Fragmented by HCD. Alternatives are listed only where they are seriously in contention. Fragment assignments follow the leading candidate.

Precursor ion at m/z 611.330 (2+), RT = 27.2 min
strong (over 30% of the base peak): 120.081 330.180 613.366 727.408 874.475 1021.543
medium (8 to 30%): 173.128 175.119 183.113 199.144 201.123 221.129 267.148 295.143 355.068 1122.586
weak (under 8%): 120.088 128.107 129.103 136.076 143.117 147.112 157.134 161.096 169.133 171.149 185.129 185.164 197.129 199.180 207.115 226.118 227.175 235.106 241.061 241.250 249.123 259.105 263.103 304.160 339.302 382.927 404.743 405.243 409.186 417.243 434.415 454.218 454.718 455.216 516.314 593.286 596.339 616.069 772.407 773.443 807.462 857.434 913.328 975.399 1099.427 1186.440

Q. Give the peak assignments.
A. y1 +R 175.119, y2 +E 304.160, y3 +I 417.243, y4 +V 516.314, y5 +P 613.366, y6 +N 727.408, y7 +F 874.475, y8 +F 1021.543, y9 +T 1122.586, b2 +VT 201.123, y5-NH3 596.339, b2-H2O 183.113, b3-H2O 330.180, a2 173.128, internal-PV-CO 169.133, internal-PV 197.129, internal-TF-CO 221.129, internal-TF 249.123, internal-FF-CO 267.148, internal-FF 295.143, internal-FFN 409.186, imm. F 120.081

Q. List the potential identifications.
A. {"VTFFNPVIER": "high, 90%"}

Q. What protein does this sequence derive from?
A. Serine/threonine-protein kinase N2 (PKN2, Q16513), residues 476 to 485.